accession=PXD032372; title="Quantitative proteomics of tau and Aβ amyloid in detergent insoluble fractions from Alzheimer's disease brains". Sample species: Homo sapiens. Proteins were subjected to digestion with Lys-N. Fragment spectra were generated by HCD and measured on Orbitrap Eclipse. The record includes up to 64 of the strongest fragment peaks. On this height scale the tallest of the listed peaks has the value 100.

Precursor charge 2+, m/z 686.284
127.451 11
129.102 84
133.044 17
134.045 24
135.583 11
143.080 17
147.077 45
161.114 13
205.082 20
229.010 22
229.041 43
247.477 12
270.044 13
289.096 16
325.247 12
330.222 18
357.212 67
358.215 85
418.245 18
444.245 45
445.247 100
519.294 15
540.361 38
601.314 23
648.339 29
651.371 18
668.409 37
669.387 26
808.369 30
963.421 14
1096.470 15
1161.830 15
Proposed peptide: KAAFTEC(cam)C(cam)QAAD
P(correct): 99%
Molecular formula: C55H86N16O21S2
Cleavages seen: 6 of 11
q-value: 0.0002
From protein: Albumin (ALB, P02768)
Location: 186-197
Protein's organism: Homo sapiens
Residues the ladder does not order: K1-F4, C8-A10
Peak assignments:
133.044 imm C(cam)
134.045 y1
205.082 y2
418.245 b4
519.294 b5
648.339 b6
808.369 b7